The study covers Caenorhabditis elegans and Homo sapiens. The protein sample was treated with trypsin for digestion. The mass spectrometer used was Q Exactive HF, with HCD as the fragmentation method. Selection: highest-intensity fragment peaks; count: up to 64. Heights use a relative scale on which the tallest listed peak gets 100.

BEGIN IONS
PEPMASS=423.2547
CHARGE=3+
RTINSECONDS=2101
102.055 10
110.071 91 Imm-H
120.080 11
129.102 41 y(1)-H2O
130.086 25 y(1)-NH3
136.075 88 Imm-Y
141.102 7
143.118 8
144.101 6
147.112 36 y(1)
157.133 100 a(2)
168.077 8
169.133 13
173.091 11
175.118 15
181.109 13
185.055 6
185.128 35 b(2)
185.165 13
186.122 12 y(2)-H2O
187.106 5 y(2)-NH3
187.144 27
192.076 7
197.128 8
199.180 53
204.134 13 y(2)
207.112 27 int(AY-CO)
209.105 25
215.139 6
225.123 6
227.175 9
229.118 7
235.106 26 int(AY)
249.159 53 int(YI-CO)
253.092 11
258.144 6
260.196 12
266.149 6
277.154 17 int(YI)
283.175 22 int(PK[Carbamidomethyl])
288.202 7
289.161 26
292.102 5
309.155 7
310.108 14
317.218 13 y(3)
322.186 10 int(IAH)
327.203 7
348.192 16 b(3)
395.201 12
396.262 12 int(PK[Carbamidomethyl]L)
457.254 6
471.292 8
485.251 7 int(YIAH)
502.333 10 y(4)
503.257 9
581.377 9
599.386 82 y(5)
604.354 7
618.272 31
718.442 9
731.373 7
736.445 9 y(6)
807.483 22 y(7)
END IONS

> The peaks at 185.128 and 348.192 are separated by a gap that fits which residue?
Subtraction gives 163.064, which matches the residue mass of tyrosine (Y) (163.063).

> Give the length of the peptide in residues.
Length: 11 residues.

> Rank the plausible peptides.
LAYIAHPK[Carbamidomethyl]LGK, high, 90%

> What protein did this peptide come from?
Large ribosomal subunit protein eL29 (RPL29, P47914, Homo sapiens), residues 96 to 106.

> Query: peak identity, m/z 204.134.
The m/z 204.134 peak is y(2), meaning the last 2 residues (GK), charge 1+.